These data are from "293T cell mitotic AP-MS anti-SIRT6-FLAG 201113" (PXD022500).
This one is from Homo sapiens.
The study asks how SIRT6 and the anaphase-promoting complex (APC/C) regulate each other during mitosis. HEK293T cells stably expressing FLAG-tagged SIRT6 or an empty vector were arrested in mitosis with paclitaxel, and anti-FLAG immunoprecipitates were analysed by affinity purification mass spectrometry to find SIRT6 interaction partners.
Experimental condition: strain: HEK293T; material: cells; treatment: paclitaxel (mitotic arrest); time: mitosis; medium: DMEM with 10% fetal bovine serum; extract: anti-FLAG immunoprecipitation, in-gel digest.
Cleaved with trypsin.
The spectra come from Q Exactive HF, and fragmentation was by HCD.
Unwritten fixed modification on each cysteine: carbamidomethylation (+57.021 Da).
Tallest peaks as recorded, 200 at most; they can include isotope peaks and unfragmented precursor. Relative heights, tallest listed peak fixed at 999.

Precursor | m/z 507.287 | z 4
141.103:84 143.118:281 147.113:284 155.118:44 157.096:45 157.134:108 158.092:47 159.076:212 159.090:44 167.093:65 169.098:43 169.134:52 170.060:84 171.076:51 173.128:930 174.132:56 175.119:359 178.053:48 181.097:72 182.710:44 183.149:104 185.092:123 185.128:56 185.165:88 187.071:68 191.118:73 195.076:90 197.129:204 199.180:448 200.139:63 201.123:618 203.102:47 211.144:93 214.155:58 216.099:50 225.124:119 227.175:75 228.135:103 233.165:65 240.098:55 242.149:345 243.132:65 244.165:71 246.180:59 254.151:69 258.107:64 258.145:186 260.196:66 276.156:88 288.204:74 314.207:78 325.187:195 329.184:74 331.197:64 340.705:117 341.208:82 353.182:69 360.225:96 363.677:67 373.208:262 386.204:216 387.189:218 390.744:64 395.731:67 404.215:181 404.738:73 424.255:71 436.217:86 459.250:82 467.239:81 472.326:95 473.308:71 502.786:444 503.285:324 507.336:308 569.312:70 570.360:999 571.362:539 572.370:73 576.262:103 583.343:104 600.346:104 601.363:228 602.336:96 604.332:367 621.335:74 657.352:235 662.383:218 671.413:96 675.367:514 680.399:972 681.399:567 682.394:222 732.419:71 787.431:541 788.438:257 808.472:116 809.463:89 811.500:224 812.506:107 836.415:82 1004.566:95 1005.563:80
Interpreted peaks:
m/z 675.37: y6
m/z 502.79: precursor-H2O⁴⁺
m/z 604.33: y5
m/z 147.11: y1
m/z 373.21: internal-TSIA
m/z 657.35: y6-H2O
m/z 387.19: y3-NH3
m/z 386.20: y3-H2O
m/z 258.15: y2-H2O
m/z 404.22: y3
m/z 340.71: b6²⁺
m/z 808.47: b7
m/z 276.16: y2
m/z 341.21: b6²⁺ isotope
m/z 329.18: y6-H2O²⁺
m/z 404.74: b7²⁺
m/z 395.73: b7-H2O²⁺
Leading candidate: KLHTLSQIETSIATVQEK
Certainty: very likely, 90%
Modified residues: none; Formula: C88H152N24O30; Theoretical neutral mass: 2025.1106 Da; Backbone bonds with an ion: 7 of 17; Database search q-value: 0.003; Protein match: Serine/threonine-protein kinase SMG1 (SMG1, Q96Q15); Location: 3232-3249; Taxon: Homo sapiens; Precursor neutral mass: 2025.119 Da; Order taken from the database: K1-S6, I8-I12, T14-V15